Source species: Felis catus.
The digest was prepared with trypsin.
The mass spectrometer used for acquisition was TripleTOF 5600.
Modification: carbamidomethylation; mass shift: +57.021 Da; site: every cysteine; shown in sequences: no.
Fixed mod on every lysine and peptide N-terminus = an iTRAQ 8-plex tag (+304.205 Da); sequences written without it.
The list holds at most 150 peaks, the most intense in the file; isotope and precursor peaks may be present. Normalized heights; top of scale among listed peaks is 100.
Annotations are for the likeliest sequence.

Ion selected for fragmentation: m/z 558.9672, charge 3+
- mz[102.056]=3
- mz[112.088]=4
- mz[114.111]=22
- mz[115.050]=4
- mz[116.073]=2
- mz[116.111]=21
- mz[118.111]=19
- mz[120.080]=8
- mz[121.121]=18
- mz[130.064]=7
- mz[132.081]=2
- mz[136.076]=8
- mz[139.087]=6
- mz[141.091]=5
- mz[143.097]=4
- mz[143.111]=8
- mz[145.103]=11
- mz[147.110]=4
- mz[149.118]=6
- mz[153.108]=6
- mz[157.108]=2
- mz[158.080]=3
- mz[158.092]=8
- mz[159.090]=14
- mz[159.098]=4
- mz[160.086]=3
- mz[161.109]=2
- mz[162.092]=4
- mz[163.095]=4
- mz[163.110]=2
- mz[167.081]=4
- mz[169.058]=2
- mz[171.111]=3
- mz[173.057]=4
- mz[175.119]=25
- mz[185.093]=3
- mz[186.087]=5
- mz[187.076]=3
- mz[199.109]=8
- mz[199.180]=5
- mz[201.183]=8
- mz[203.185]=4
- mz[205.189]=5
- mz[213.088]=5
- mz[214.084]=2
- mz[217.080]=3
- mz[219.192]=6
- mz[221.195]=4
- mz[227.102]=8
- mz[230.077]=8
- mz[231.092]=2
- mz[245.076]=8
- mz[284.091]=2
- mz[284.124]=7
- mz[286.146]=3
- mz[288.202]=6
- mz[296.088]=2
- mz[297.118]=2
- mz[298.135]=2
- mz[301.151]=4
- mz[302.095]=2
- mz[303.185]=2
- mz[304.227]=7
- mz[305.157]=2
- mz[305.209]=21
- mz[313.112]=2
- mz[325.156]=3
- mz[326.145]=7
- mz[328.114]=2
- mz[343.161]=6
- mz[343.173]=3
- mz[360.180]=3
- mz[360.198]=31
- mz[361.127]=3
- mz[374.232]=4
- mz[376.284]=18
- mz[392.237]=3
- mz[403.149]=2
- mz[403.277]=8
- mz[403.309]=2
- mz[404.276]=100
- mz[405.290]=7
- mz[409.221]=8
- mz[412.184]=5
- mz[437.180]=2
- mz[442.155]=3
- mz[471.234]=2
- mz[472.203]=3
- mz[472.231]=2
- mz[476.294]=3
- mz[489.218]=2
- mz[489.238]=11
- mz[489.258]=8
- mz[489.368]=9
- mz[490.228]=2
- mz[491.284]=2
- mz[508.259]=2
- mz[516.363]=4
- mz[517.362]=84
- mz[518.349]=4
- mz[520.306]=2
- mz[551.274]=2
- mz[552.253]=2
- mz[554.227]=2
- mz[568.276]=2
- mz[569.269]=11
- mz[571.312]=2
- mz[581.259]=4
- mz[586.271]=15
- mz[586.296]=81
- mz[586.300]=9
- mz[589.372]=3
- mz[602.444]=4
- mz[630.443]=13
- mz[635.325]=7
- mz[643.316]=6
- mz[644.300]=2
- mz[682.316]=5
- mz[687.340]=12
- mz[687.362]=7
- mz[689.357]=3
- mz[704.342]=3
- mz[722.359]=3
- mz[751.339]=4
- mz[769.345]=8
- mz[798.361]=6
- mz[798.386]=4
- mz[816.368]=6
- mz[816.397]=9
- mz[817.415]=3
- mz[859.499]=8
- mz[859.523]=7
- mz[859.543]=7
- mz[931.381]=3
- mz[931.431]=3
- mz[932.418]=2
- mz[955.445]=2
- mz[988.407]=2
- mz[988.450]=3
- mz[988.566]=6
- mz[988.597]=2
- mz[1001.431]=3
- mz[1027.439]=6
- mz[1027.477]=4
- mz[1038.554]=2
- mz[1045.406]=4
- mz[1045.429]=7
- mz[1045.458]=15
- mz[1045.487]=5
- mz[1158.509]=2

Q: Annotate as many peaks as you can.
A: 175.119 -> y1 +R | 360.198 -> y3 +GQ | 489.238 -> y4 +E | 586.296 -> y5 +P | 687.340 -> y6 +T | 816.397 -> y7 +E | 988.450 -> y9 +GD | 1045.458 -> y10 +G | 404.276 -> b1 +V | 517.362 -> b2 +L | 630.443 -> b3 +I | 859.523 -> b6 +GGD | 988.566 -> b7 +E | 157.108 -> y1-H2O | 158.092 -> y1-NH3 | 286.146 -> y2-NH3 | 343.173 -> y3-NH3 | 471.234 -> y4-H2O | 568.276 -> y5-H2O | 569.269 -> y5-NH3 | 798.386 -> y7-H2O | 1027.439 -> y10-H2O | 376.284 -> a1 | 489.368 -> a2 | 602.444 -> a3 | 115.050 -> internal-GG | 171.111 -> internal-IG | 173.057 -> internal-GD | 186.087 -> internal-GQ | 199.109 -> internal-TP | 217.080 -> internal-DE-CO | 227.102 -> internal-PE | 230.077 -> internal-GGD | 245.076 -> internal-DE | 284.124 -> internal-PEG | 343.161 -> internal-IGGD | 403.149 -> internal-GDET | 412.184 -> internal-PEGQ | 102.056 -> immonium E | 112.088 -> immonium R-NH3 | 114.111 -> reporter | 116.111 -> reporter | 118.111 -> reporter | 121.121 -> reporter

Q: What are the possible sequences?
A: VLIGGDETPEGQR, probability 99%

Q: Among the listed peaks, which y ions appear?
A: y1, y3, y4, y5, y6, y7, y9 and y10.